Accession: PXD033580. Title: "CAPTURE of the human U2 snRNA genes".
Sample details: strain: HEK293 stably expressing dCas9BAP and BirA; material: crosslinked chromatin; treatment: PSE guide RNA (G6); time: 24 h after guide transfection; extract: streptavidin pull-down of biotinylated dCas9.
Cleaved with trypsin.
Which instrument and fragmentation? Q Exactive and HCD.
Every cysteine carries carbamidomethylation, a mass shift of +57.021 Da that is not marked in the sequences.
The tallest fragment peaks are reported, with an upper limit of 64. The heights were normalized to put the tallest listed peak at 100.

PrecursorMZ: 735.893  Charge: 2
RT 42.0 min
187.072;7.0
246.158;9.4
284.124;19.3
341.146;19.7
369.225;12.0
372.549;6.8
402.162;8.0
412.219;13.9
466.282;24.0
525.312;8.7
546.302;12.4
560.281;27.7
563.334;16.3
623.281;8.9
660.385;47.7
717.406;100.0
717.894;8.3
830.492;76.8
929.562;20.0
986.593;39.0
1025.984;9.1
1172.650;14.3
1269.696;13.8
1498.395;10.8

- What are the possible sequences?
  1. GGSPGEGVLGPPPPPR: high, 99%

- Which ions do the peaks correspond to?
  369.225 is y3, 466.282 is y4, 563.334 is y5, 660.385 is y6, 717.406 is y7, 830.492 is y8, 929.562 is y9, 986.593 is y10, 1172.650 is y12, 1269.696 is y13, 546.302 is y5-NH3, 623.281 is b8-H2O, 187.072 is internal GE, 284.124 is internal PGE, 341.146 is internal PGEG

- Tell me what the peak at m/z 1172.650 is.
  m/z 1172.650 is due to y12, that is, the last 12 residues (GEGVLGPPPPPR), charge 1+.

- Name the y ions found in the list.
  y3, y4, y5, y6, y7, y8, y9, y10, y12 and y13.

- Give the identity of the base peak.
  Ion y7 is the peak at m/z 717.406: the last 7 residues (GPPPPPR), charge 1+.

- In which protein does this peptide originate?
  Integrator complex subunit 5 (INTS5, Q6P9B9), residues 454 to 469.